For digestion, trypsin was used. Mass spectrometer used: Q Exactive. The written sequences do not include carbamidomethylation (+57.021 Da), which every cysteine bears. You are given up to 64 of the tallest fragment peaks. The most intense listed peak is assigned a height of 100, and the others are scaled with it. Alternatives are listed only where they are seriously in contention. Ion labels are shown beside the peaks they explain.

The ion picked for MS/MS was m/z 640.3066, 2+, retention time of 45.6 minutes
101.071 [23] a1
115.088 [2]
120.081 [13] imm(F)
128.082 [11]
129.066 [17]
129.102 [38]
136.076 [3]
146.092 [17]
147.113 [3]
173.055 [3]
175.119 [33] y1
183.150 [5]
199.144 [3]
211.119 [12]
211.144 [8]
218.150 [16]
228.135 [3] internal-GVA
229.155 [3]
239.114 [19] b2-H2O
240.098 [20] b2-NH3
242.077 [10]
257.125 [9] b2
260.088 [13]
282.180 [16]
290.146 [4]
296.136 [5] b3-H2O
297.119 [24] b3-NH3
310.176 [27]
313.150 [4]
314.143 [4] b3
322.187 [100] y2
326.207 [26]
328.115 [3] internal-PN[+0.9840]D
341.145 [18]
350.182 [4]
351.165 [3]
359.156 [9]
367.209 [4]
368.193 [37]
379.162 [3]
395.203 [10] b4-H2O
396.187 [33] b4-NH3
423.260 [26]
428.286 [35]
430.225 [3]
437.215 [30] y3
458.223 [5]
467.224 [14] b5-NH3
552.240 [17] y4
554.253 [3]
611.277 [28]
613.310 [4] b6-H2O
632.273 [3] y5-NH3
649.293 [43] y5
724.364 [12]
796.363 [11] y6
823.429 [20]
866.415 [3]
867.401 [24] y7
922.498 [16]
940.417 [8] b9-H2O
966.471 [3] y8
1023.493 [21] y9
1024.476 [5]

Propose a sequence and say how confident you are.
QQGVAFPN[+0.9840]DFR
Certainty: 99%

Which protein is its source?
Lysine--tRNA ligase, heat inducible (lysU, P0A8N6), residues 31 to 41.

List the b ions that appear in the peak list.
b2 and b3.